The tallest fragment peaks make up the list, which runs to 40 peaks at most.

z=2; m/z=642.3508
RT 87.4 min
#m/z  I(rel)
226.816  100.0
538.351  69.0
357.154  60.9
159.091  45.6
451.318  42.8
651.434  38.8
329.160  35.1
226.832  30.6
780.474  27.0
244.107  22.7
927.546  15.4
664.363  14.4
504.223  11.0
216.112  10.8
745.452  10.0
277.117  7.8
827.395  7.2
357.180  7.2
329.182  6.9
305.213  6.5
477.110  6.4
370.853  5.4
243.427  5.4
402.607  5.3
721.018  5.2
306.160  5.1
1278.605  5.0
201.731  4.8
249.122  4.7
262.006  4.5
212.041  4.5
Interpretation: [Acetyl]-AGWFELSK[TMTpro] (prob. 0.99)
Formula: C55[13C]7H91N11[15N]2O16 | Theoretical neutral mass: 1282.6882 Da | Mass error: -0.9 ppm | Cleavages seen: 5 of 7 | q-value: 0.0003 | Order not shown by the fragments: A1-W3
Interpreted peaks:
m/z 159.09: imm(W)
m/z 216.11: internal GW-CO
m/z 244.11: internal GW
m/z 249.12: internal FE-CO
m/z 277.12: internal FE
m/z 305.21: cleaved tag
m/z 329.16: a3+
m/z 357.15: b3+
m/z 451.32: y1+
m/z 504.22: b4+
m/z 538.35: y2+
m/z 651.43: y3+
m/z 780.47: y4+
m/z 927.55: y5+

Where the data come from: Proteolytic enzyme: trypsin. The data come from Orbitrap Fusion Lumos.